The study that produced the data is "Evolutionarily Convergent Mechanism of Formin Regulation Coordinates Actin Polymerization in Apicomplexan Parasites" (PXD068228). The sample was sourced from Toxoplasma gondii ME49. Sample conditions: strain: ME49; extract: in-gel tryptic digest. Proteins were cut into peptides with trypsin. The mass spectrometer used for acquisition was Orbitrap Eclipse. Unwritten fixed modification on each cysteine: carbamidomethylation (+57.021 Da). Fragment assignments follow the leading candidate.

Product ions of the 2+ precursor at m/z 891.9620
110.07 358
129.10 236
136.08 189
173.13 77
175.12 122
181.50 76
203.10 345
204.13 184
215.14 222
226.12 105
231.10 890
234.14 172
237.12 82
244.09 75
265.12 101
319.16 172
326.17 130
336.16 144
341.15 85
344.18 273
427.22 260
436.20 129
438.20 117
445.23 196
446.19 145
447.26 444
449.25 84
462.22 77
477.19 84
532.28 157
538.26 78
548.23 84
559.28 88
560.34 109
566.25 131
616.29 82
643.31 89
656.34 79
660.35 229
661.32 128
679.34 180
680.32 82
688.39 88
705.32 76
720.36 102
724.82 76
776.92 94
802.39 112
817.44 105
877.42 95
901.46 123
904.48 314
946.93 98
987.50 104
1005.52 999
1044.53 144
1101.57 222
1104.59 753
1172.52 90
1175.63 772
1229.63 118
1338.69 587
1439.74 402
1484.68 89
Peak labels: 204.13 -> y_2; 319.16 -> y_3; 447.26 -> y_4; 560.34 -> y_5; 688.39 -> y_6; 817.44 -> y_7; 904.48 -> y_8; 1005.52 -> y_9; 1104.59 -> y_10; 1175.63 -> y_11; 1338.69 -> y_12; 1439.74 -> y_13; 776.92 -> y_14^2; 231.10 -> b_2; 344.18 -> b_3; 445.23 -> b_4; 679.34 -> b_6; 129.10 -> y_1-18; 987.50 -> y_9-18; 326.17 -> b_3-18; 427.22 -> b_4-18; 661.32 -> b_6-18; 203.10 -> a_2; 215.14 -> int. LT; 237.12 -> int. TY-28; 265.12 -> int. TY; 336.16 -> int. TYA; 446.19 -> int. TSEQ; 136.08 -> immonium Y
Top candidate: TELTYAVTSEQIKDGK
How sure: 0.99
Explained intensity: 68%
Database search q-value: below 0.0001
Species: Toxoplasma gondii
Observed mass: 1781.909 Da
Stretches of unproven order: T1-E2, G15-K16